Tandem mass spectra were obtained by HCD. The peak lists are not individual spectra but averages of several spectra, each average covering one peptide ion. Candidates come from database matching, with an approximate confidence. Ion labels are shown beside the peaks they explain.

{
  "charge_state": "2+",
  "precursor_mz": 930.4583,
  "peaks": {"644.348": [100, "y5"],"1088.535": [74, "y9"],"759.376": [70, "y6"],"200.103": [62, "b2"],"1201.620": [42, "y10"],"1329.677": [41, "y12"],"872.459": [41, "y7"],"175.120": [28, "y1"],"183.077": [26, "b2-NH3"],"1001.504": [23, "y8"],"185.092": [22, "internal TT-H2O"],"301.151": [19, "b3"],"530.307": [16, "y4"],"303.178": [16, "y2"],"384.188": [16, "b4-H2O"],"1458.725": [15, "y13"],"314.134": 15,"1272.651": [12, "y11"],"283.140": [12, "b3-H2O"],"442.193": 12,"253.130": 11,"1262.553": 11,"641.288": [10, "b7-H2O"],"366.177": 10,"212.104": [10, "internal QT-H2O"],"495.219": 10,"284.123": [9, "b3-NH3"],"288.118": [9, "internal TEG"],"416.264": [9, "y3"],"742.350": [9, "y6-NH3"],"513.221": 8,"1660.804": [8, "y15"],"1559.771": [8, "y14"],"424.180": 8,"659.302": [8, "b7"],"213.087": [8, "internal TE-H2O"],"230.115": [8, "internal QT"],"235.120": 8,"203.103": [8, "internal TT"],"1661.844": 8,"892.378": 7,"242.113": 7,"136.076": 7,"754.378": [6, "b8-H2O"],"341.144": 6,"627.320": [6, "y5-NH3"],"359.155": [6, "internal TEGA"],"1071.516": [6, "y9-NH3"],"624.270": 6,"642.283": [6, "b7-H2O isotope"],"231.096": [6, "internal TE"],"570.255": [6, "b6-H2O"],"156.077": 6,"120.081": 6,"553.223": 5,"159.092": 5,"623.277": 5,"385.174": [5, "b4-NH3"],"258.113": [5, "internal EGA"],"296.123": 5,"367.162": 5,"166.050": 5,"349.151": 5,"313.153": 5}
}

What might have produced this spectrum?
AQTTEGALSEIN[+0.9840]NNLQR (prob. 95%)

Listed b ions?
b2, b3 and b7.

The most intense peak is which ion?
m/z 644.348 is y5: the last 5 residues (NNLQR), charge 1+.